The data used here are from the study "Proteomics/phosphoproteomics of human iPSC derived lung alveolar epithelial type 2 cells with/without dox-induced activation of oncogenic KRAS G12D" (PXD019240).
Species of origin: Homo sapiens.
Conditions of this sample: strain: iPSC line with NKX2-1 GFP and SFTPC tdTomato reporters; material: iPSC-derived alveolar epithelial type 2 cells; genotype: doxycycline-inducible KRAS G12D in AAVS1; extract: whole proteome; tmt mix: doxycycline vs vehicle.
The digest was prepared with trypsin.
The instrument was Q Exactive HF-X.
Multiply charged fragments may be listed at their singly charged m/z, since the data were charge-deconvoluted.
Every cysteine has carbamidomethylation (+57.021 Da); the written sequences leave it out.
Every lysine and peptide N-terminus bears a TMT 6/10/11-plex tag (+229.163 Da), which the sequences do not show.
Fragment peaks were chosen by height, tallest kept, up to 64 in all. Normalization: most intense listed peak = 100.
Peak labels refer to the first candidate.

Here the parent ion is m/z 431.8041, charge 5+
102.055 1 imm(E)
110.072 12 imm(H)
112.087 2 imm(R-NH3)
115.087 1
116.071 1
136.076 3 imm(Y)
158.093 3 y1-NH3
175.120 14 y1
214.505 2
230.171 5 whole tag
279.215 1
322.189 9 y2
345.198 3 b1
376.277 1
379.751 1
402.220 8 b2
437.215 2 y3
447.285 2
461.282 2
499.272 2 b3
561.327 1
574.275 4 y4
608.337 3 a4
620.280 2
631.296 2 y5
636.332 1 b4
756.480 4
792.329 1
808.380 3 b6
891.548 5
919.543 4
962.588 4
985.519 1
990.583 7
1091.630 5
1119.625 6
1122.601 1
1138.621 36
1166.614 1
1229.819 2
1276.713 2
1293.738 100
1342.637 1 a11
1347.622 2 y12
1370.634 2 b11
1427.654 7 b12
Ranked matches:
1. DGPHGDYRGGEGPGHDFR - 99%
Formula: C89[13C]4H132N29[15N]O30
Calculated mass: 2153.9830 Da
Precursor error: +0.5 ppm
Share of listed intensity explained: 31%
Backbone bonds with an ion: 12 of 17
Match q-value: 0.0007
Protein: RNA-binding protein 6 (RBM6, P78332)
Species: Homo sapiens
Precursor neutral mass: 2153.984 Da
Residues whose order the peaks leave open: G5-D6, Y7-E11